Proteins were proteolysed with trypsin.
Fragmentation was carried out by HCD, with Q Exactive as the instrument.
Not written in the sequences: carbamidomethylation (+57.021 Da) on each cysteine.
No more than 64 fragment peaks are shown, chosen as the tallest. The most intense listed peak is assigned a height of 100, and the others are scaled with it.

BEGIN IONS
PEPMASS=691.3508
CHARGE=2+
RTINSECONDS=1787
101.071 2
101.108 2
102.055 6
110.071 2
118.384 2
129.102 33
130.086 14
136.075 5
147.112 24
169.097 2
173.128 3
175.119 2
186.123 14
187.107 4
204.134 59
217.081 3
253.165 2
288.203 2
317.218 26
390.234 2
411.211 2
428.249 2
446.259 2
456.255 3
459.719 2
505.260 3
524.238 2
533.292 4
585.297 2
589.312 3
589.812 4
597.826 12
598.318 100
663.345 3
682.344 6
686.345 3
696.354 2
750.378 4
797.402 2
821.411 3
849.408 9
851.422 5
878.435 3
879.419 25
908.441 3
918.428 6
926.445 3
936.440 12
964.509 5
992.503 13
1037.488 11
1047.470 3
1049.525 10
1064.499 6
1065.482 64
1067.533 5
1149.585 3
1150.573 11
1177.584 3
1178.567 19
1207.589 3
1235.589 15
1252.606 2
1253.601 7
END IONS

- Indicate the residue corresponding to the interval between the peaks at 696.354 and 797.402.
  Spacing 101.048 -> threonine (T), residue mass 101.048.

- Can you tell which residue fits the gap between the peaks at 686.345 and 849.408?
  The difference is 163.063, which corresponds to tyrosine (Y), residue mass 163.063.

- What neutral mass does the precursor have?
  By the relation M = (m/z − 1.00728) × 2, M is 1380.687 Da.

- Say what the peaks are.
  147.11: y1 +K | 204.13: y2 +G | 317.22: y3 +L | 446.26: y4 +Q(deam) | 533.29: y5 +S | 696.35: y6 +Y | 797.40: y7 +T | 926.45: y8 +E | 598.32: y10(2+) +LR | 456.26: b4 | 585.30: b5 +E | 686.35: b6 +T | 849.41: b7 +Y | 936.44: b8 +S | 1065.48: b9 +Q(deam) | 1178.57: b10 +L | 1235.59: b11 +G | 129.10: y1-H2O | 130.09: y1-NH3 | 186.12: y2-H2O | 187.11: y2-NH3 | 428.25: y4-H2O | 908.44: y8-H2O | 589.31: y10-H2O(2+) | 918.43: b8-H2O | 459.72: b8-H2O(2+) | 1047.47: b9-H2O | 524.24: b9-H2O(2+) | 821.41: a7 | 1037.49: a9 | 1150.57: a10 | 1207.59: a11 | 682.34: precursor-H2O(2+) | 217.08: internal SQ(deam) | 101.11: immonium K | 102.06: immonium E | 136.08: immonium Y | 589.81: y10-H2O(2+) M+1

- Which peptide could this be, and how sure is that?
  ADLRETYSQ(deam)LGK
P(correct): 99%
Alternatives: none